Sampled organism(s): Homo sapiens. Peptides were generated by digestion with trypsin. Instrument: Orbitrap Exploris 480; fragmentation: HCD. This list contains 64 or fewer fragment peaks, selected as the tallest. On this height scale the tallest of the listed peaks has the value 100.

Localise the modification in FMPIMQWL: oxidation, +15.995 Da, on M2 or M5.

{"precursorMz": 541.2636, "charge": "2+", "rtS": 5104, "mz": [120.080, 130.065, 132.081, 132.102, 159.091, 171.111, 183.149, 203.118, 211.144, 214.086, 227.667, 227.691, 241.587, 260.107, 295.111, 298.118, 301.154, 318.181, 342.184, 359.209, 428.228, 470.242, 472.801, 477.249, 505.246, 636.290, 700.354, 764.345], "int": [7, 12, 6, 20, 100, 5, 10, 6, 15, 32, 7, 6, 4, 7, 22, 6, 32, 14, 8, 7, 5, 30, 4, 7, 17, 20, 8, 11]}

The site is M2, and the peptide is written FM[+15.9949]PIMQWL. Localization to M2 is in line with b2 at 295.111 and b4 at 505.246; localization to M5 is not.

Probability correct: 0.95
Peak assignments: 120.080: imm(F); 132.102: y1; 159.091: imm(W); 183.149: int. PI-CO; 211.144: int. PI; 260.107: int. MQ; 295.111: b2; 318.181: y2; 342.184: int. PIM; 428.228: y3-H2O; 470.242: int. PIMQ; 477.249: a4; 505.246: b4; 636.290: b5; 764.345: b6